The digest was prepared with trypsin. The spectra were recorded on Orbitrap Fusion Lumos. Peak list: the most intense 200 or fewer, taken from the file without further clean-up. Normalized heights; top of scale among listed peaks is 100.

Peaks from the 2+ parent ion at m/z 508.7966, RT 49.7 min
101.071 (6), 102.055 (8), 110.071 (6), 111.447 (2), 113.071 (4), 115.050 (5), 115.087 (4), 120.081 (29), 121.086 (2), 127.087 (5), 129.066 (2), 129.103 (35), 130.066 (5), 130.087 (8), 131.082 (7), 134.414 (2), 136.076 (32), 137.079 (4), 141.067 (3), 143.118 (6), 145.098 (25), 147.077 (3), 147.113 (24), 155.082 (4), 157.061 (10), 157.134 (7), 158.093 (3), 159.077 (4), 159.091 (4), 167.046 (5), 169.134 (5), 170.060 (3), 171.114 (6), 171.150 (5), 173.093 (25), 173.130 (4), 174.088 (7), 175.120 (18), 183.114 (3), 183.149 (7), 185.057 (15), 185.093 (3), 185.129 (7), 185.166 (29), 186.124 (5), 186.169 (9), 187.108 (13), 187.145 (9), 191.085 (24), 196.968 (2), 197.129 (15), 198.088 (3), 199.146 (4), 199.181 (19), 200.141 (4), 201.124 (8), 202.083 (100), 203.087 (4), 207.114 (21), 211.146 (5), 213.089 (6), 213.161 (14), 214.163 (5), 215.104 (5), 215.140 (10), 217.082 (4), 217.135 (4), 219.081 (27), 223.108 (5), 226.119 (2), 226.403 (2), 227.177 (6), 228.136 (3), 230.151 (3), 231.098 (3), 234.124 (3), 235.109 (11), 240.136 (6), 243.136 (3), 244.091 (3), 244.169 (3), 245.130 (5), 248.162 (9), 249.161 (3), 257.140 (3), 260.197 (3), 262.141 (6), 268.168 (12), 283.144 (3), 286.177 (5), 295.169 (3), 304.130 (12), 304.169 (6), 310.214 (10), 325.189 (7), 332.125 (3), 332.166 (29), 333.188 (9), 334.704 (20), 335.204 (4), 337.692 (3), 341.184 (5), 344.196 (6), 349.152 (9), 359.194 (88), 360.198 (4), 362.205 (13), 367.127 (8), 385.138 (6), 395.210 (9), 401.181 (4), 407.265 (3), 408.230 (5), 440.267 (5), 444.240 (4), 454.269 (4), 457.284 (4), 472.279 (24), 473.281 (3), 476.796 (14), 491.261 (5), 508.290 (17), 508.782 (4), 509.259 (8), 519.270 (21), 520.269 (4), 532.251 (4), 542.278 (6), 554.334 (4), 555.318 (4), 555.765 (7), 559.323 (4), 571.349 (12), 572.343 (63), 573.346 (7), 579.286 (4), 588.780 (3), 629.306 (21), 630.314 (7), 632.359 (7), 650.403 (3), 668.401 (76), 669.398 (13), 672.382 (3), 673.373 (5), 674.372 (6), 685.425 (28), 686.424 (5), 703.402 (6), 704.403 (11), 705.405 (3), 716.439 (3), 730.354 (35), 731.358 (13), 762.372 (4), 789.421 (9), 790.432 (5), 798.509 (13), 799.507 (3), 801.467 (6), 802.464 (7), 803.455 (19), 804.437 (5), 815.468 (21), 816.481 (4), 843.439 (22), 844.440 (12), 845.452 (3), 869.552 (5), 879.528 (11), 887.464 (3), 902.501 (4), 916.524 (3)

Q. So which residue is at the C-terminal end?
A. Lysine, symbol K.

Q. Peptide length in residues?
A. The peptide has 9 residues.

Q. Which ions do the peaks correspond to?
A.
* 147.113 = y1
* 248.162 = y2
* 362.205 = y3
* 572.343 = y5
* 685.425 = y6
* 798.509 = y7
* 869.552 = y8
* 219.081 = b2
* 332.166 = b3
* 129.103 = y1-H2O
* 130.087 = y1-NH3
* 230.151 = y2-H2O
* 344.196 = y3-H2O
* 554.334 = y5-H2O
* 555.318 = y5-NH3
* 668.401 = y6-NH3
* 334.704 = y6-NH3++
* 155.082 = b2-CH4SO
* 268.168 = b3-CH4SO
* 191.085 = a2
* 304.169 = a3
* 476.796 = p-CH4SO++
* 325.189 = int. PIN
* 335.204 = y6-NH3++ M+1
* 573.346 = y5 M+1
* 669.398 = y6-NH3 M+1
* 686.424 = y6 M+1
* 799.507 = y7 M+1

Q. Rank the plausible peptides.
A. M[Oxidation]ALLPINTK, almost certain

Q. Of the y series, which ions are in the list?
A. y1, y2, y3, y5, y6, y7 and y8.